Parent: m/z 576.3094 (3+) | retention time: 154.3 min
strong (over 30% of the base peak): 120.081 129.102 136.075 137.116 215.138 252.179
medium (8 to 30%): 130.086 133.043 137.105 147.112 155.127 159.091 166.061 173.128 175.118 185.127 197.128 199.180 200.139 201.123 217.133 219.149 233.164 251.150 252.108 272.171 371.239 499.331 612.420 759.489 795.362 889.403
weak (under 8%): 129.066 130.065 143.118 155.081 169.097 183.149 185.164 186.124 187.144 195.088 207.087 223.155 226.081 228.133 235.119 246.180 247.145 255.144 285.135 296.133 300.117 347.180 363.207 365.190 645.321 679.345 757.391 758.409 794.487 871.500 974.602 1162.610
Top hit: HNLSLNEC(cam)FIKVPR
Match probability: 0.99
Formula: C76H123N23O21S; Calculated mass: 1725.8985 Da; Mass error: +4.6 ppm; Intensity explained: 29%; Cleavages seen: 10 of 13; Protein: Forkhead box protein L2 (FOXL2, P58012); Position in protein: 104-117; Precursor neutral mass: 1725.906 Da
Peak identities:
120.081 imm(F)
272.171 y2
175.118 y1
252.108 b2
499.331 y4
133.043 imm(C(cam))
759.489 y6
612.420 y5
371.239 y3
347.180 b3-H2O
1162.610 y9
365.190 b3
186.124 y3++
679.345 b6
255.144 y2-NH3

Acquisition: Species: Homo sapiens. Experimental condition: method: SILAC spike-in standard, Q Exactive LC-MS/MS. Proteolytic enzyme: trypsin. Ion dissociation was performed by HCD.